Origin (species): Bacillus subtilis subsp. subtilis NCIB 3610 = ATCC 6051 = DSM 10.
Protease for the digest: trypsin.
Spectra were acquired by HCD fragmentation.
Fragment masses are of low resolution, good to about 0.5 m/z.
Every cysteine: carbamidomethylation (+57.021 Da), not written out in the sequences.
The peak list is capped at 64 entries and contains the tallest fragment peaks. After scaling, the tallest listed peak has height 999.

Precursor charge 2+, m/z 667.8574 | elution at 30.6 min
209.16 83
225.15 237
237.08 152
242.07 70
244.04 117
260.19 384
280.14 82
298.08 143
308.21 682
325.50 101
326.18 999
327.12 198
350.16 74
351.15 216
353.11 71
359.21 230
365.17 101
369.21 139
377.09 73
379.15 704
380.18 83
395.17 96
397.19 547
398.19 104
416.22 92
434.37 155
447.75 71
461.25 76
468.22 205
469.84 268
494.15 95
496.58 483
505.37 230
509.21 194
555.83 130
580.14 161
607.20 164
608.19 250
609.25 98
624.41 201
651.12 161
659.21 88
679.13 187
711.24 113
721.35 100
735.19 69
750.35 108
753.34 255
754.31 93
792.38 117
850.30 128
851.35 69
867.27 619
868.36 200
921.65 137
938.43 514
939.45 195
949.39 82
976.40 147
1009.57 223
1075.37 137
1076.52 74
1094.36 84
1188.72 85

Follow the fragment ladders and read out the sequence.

With m/z 667.8574 and charge 2+, the precursor has a neutral mass of 1333.700 Da.

y ions in order from the C-terminus, measured from water plus a proton (19.018):
y2 260.19: +241.17 = a gap, perhaps K/Q + L/I
y3 359.21: +99.02 = V
y5 624.41: +265.20 = a gap, perhaps H + K/Q
y6 753.34: +128.93 = E
y7 867.27: +113.93 = N
y8 938.43: +71.16 = A
y9 1009.57: +71.14 = A
Last y ion to whole peptide (MH+): 325.14 = a gap, left open

b series from the N-terminal end, starting value H+ (1.007):
b2 225.15: +224.14 = a gap, perhaps H + S
b3 326.18: +101.03 = T
b4 397.19: +71.01 = A
b5 468.22: +71.03 = A
b7 711.24: +243.02 = a gap, perhaps D + K/Q, or E + N, or G + W, or R + S
b9 976.40: +265.16 = a gap, perhaps H + K/Q
b10 1075.37: +98.97 = V
b11 1188.72: +113.35 = L/I
End of the b ladder to MH+ - H2O: 127.98 = K/Q

So far the sequence reads {224.14}TAANE{265.16}VL(K/Q), with masses in place of the unread parts. L stands for leucine or isoleucine, which have the same mass.

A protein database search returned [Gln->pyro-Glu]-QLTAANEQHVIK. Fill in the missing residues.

[Gln->pyro-Glu]-QL accounts for the 224.14 gap (calc. 224.116).
QH accounts for the 265.16 gap (calc. 265.117).
Whole peptide: calculated 1333.699 Da, measured 1333.700.

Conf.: 0.99
Peak annotations: 225.15 (b2+), 242.07 (y2-H2O+), 260.19 (y2+), 298.08 (a3+), 308.21 (b3-H2O+), 326.18 (b3+), 359.21 (y3+), 369.21 (a4+), 377.09 (y6++), 379.15 (b4-H2O+), 397.19 (b4+), 398.19 (b4+ iso1), 434.37 (y7++), 468.22 (b5+), 469.84 (y8++), 505.37 (y9++), 555.83 (y10++), 624.41 (y5+), 711.24 (b7+), 753.34 (y6+), 754.31 (y6+ iso1), 867.27 (y7+), 868.36 (y7+ iso1), 938.43 (y8+), 939.45 (y8+ iso1), 976.40 (b9+), 1009.57 (y9+), 1075.37 (b10+), 1076.52 (b10+ iso1), 1188.72 (b11+)